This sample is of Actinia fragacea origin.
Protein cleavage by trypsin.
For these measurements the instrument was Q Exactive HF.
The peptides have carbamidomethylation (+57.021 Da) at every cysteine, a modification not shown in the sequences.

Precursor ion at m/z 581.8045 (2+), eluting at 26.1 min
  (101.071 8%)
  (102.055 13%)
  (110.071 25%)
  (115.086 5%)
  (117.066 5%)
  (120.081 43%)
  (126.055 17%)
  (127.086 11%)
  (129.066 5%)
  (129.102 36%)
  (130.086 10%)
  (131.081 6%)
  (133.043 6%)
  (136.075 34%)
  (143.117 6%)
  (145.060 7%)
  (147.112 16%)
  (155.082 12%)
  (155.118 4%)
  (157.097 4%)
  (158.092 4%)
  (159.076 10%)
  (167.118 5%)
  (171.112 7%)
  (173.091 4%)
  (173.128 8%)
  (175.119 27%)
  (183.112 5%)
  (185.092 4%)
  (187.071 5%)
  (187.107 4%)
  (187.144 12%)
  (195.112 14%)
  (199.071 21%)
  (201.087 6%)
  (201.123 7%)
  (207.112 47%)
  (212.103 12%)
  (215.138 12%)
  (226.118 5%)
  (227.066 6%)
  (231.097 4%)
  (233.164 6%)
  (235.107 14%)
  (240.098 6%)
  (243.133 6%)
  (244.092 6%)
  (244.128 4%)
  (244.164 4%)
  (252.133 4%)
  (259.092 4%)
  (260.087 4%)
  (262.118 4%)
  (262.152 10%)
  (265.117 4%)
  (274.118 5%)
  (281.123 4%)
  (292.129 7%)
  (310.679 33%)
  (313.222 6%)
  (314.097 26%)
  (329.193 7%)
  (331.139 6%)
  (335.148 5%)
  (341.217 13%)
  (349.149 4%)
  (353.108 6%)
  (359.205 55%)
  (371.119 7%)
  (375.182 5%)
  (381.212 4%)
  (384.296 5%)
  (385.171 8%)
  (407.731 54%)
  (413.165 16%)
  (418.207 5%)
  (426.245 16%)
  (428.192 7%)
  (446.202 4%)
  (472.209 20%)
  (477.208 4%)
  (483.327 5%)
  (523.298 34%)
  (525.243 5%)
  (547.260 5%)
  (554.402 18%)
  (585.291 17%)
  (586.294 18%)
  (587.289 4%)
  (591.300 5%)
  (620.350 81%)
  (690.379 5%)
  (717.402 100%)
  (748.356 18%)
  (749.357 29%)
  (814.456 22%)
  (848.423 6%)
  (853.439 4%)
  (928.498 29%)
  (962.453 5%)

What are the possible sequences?
SFGGPPPPPPGR (0.99)

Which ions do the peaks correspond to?
imm(F) (120.081) | int GP-28 (127.086) | int GP (155.082) | y1-17 (158.092) | int PP-28 (167.118) | y1 (175.119) | int PP (195.112) | a2 (207.112) | int GGP (212.103) | b2 (235.107) | int GPP (252.133) | int FGG (262.118) | b3-18 (274.118) | b3 (292.129) | y6(2+) (310.679) | y3 (329.193) | b4-18 (331.139) | b4 (349.149) | y7(2+) (359.205) | y8(2+) (407.731) | a5 (418.207) | y4 (426.245) | b5-18 (428.192) | b5 (446.202) | y5 (523.298) | b6-18 (525.243) | y6 (620.350) | y7 (717.402) | y8 (814.456) | y10 (928.498)

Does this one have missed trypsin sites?
No, none.